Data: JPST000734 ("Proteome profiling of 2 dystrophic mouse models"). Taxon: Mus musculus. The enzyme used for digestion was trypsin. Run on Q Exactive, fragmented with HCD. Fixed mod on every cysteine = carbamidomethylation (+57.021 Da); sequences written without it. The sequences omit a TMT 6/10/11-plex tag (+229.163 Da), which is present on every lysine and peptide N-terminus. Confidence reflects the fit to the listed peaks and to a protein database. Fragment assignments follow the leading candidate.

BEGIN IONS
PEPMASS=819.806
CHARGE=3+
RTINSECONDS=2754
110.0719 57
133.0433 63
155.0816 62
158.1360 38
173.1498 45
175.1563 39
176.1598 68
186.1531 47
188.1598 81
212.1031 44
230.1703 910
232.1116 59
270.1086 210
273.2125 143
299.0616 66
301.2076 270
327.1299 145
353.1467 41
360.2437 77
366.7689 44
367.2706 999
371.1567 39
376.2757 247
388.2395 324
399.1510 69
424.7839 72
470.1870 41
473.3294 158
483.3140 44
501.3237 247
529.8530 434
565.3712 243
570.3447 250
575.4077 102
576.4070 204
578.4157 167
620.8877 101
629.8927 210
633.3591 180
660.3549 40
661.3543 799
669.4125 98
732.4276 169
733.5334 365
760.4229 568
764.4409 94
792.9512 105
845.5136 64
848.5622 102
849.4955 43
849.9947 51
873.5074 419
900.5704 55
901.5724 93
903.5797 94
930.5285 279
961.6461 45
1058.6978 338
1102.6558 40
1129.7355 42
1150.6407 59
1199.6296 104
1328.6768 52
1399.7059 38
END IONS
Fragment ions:
376.2757: y1
733.5334: y2
367.2706: y2^2+
848.5622: y3
424.7839: y3^2+
961.6461: y4
1058.6978: y5
529.8530: y5^2+
1129.7355: y6
565.3712: y6^2+
629.8927: y7^2+
764.4409: y10^2+
792.9512: y11^2+
849.4955: y12^2+
301.2076: b1
388.2395: b2
501.3237: b3
661.3543: b4
760.4229: b5
873.5074: b6
930.5285: b7
1199.6296: b10
1328.6768: b11
1399.7059: b12
620.8877: y7-18^2+
483.3140: b3-18
273.2125: a1
360.2437: a2
473.3294: a3
633.3591: a4
732.4276: a5
845.5136: a6
155.0816: internal GP
212.1031: internal GPG
270.1086: internal PGD
327.1299: internal GPGD
399.1510: internal PGDE
470.1870: internal PGDEA
133.0433: immonium C(cam)
230.1703: intact tag
849.9947: y12^2+ isotope
Rank 1: ASLCVLGPGDEAPLDKK
How sure: 99%
Close rivals: n/a
Elemental formula: C100[13C]12H188N23[15N]3O32S; Monoisotopic mass: 2456.3917 Da; Intensity explained: 83%; Bonds covered: 14 of 16; From protein: Dysferlin (Dysf, Q9ESD7); Residues: 341-357